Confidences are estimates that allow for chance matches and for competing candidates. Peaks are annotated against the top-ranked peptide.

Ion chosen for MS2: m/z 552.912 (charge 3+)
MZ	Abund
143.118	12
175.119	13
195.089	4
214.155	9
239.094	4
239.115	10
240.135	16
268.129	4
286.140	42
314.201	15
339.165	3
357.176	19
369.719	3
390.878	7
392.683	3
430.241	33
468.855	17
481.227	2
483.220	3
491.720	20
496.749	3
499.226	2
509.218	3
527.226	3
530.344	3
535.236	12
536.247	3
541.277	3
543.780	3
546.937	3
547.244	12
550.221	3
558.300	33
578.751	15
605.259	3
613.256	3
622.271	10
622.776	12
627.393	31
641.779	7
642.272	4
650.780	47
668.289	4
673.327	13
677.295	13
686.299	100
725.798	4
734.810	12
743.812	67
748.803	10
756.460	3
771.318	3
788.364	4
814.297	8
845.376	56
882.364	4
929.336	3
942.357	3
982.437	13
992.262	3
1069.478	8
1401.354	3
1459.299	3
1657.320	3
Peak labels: 143.118 = a1, 175.119 = y1, 195.089 = internal HG, 268.129 = b2-H2O, 286.140 = b2, 339.165 = b3-H2O, 357.176 = b3, 430.241 = y4, 483.220 = b5-H2O, 491.720 = y9++, 535.236 = y10++, 541.277 = y5-NH3, 550.221 = b11++, 558.300 = y5, 578.751 = y11++, 622.271 = y12++, 622.776 = y12++ 13C, 641.779 = y13-H2O++, 642.272 = y13-NH3++, 650.780 = y13++, 673.327 = y6, 677.295 = y14-H2O++, 686.299 = y14++, 734.810 = y15-H2O++, 743.812 = y15++, 845.376 = y8, 982.437 = y9
ID: (+42.01)-KDAGSSSHGDDQPASR (prob. 98%)
PTMs: acetylation on the N-terminus
Molecular formula: C64H101N23O29
Matched intensity: 72%
Source protein: Katanin-interacting protein (KATNIP, O60303)
Residues: 859-874
Observed mass: 1655.714 Da

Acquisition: In terms of species, the sample is from Homo sapiens. A COFRADIC protocol is applied to enrich ubiquitinated peptides from a native human Jurkat cell lysate and map endogenous ubiquitination sites without tagged ubiquitin or remnant antibodies. A single lysate was processed and its COFRADIC fractions were analysed separately by LC-MS/MS. Sample details: run type: fraction series; strain: Jurkat; material: cell lysate; extract: ubiquitinated peptides (COFRADIC enrichment); method: Q Exactive. Digestion protease: trypsin. Method used for fragmentation: HCD.